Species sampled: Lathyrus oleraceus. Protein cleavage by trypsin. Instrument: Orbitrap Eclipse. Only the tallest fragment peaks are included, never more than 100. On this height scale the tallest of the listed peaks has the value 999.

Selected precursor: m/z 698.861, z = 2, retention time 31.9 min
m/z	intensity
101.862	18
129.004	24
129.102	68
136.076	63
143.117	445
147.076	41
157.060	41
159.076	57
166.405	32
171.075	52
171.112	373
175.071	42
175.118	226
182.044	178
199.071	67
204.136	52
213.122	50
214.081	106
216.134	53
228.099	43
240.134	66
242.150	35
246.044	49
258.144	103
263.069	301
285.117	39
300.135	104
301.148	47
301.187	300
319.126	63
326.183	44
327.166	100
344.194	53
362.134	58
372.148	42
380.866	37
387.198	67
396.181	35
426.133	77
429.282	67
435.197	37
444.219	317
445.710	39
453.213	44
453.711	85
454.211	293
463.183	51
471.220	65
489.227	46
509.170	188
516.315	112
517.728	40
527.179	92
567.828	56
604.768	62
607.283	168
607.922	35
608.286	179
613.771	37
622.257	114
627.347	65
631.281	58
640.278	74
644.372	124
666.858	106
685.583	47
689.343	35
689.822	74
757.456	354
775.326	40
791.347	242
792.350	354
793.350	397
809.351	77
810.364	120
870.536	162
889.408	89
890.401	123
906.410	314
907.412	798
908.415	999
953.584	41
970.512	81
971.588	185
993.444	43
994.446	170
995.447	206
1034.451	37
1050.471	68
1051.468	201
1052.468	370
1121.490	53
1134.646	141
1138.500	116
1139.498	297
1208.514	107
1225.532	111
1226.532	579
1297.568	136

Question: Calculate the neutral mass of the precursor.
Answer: Multiplying (m/z − 1.00728) by 2 gives a neutral mass of 1395.707 Da.

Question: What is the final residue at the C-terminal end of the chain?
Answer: K, lysine.

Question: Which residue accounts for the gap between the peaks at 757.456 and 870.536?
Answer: gap=113.080; residue=leucine or isoleucine (L/I); residue mass=113.084

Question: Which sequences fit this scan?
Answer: DM[Oxidation]YTIIQSKPGK (99%)

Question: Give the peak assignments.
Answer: 129.102 -> y1-H2O, 136.076 -> immonium Y, 199.071 -> b2-CH4SO, 204.136 -> y2, 263.069 -> b2, 301.187 -> y3, 362.134 -> b3-CH4SO, 426.133 -> b3, 429.282 -> y4, 463.183 -> b4-CH4SO, 509.170 -> b4-H2O, 516.315 -> y5, 527.179 -> b4, 567.828 -> y10++, 622.257 -> b5-H2O, 627.347 -> y6-NH3, 644.372 -> y6, 666.858 -> parent-CH4SO++, 757.456 -> y7, 870.536 -> y8, 953.584 -> y9-H2O, 971.588 -> y9, 1134.646 -> y10

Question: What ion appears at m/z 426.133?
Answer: m/z 426.133 is assigned as b3, that is, the first 3 residues (DMY), charge 1+.